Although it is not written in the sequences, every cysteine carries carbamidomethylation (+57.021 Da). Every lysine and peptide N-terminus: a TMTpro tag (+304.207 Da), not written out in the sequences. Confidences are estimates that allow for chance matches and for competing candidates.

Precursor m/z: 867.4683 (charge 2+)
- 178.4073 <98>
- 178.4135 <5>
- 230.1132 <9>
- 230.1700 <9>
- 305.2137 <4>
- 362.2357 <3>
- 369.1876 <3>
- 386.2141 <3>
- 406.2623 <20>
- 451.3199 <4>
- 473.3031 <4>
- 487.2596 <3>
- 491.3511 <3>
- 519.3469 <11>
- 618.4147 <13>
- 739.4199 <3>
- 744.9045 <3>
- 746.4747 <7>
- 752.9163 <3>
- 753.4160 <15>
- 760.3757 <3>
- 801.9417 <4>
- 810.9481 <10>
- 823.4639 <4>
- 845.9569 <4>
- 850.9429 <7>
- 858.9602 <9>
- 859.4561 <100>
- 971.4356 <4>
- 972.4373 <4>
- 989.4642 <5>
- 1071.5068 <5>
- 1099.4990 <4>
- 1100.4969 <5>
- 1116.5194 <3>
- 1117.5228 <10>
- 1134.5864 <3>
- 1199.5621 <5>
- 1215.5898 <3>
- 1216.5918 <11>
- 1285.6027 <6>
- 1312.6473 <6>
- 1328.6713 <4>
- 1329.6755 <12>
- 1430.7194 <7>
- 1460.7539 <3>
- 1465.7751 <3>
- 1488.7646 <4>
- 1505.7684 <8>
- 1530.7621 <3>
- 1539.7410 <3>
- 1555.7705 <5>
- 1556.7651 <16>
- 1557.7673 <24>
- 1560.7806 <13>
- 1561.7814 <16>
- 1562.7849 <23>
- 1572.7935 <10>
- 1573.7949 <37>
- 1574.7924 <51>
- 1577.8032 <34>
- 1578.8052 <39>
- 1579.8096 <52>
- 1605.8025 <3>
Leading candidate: TLVQNNCLTRPN
Estimated probability: 0.90
Molecular formula: C66[13C]7H125N21[15N]2O23S | Calculated monoisotopic mass: 1732.9215 Da | Share of listed intensity explained: 15% | Bonds covered: 9 of 11 | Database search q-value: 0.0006 | Protein match: SWI/SNF complex subunit SMARCC1 (SMARCC1, Q92922) | Species: Homo sapiens | Cleavage: one end was not made by the enzyme
Fragment assignments:
y2 230.1132
whole tag 305.2137
y3-NH3 369.1876
y3 386.2141
b1 406.2623
y4 487.2596
a2 491.3511
b2 519.3469
b3 618.4147
b4 746.4747
b10++ 752.9163
y6 760.3757
p-NH3++ 858.9602
y8-NH3 971.4356
y8-NH3 iso1 972.4373
y9-NH3 1099.4990
y9-NH3 iso1 1100.4969
y9 1116.5194
b7 1134.5864
y10 1215.5898
y11 1328.6713

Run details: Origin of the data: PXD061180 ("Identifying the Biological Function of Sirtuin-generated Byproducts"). Species: Homo sapiens. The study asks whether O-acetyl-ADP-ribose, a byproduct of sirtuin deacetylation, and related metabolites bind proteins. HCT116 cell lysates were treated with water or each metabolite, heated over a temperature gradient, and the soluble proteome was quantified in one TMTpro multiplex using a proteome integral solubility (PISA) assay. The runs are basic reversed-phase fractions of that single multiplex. Recorded for this sample: strain: HCT116; material: cell lysate; extract: soluble fraction after 48-58 °C heat gradient; multiplexed treatments: water control, O-acetyl-ADP-ribose, ADP-ribose, nicotinamide, NAD, AMP (1 mM each). Peptides were generated by digestion with trypsin. How were the spectra acquired? On Orbitrap Fusion Lumos, using HCD.